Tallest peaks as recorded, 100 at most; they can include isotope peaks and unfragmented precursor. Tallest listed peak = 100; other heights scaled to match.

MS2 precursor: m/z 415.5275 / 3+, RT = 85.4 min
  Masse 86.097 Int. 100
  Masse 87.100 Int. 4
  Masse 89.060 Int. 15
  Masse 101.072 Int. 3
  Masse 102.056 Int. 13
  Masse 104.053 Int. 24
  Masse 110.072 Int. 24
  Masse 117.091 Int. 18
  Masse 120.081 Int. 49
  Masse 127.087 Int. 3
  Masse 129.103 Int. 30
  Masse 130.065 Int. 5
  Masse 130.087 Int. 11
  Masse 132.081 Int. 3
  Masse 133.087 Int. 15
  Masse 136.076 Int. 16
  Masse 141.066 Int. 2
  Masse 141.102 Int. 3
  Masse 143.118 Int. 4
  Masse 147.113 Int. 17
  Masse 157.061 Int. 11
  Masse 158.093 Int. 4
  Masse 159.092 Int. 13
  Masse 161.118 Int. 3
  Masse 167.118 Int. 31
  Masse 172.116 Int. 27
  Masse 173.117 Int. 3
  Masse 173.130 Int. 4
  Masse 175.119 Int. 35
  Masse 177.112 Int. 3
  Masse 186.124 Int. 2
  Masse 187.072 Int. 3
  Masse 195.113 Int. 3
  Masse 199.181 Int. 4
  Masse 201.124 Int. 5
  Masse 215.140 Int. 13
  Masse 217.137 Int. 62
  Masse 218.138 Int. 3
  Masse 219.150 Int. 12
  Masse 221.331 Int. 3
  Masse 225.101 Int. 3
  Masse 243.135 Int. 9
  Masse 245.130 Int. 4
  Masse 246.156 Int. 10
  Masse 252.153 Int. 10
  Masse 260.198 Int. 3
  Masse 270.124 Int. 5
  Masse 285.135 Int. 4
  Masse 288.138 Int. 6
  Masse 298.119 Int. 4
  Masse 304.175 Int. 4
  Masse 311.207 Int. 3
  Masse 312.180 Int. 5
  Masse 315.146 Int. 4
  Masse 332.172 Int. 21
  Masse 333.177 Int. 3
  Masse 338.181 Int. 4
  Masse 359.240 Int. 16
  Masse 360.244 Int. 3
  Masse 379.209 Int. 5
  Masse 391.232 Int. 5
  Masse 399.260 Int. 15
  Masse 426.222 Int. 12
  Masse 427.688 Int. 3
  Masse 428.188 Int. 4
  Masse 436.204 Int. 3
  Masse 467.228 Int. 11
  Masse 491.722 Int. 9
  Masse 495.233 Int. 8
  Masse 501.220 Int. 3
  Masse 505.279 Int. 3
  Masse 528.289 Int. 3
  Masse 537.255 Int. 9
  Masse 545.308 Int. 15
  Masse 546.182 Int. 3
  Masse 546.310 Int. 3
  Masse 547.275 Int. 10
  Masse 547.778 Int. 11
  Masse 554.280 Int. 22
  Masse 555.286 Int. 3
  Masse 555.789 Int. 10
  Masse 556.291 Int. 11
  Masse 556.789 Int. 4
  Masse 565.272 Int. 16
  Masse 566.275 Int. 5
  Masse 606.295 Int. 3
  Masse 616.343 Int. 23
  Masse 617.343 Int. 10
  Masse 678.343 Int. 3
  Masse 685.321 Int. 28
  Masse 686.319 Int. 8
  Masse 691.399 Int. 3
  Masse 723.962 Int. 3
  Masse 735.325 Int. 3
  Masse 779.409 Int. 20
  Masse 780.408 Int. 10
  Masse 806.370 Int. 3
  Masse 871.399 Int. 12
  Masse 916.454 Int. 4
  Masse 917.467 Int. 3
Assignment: MIEWMQNHR
Confidence: almost certain, 99%
Mods: none | Molecular formula: C53H81N17O14S2 | Calculated monoisotopic mass: 1243.5590 Da | Precursor error: +1.3 ppm | Intensity explained: 38% | Backbone bonds with an ion: 7 of 8 | Measured neutral mass: 1243.561 Da | Order not shown by the fragments: M1-I2
Assignments: 86.097 imm(L/I), 87.100 imm(L/I) isotope, 101.072 imm(Q), 102.056 imm(E), 104.053 imm(M), 110.072 imm(H), 158.093 y1-NH3, 159.092 imm(W), 175.119 y1, 217.137 a2, 218.138 a2 isotope, 245.130 b2, 312.180 y2, 426.222 y3, 427.688 y6-NH3++, 436.204 y6++, 491.722 y7-H2O++, 537.255 y4-NH3, 554.280 y4, 555.286 y4 isotope, 685.321 y5, 686.319 y5 isotope, 871.399 y6

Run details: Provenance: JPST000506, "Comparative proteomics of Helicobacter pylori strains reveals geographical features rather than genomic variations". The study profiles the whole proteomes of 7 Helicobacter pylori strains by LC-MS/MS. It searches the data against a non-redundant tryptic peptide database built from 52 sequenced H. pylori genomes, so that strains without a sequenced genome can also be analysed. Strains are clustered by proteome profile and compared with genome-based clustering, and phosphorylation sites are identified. Conditions of this sample: organism: Helicobacter pylori. Digestion was done with trypsin.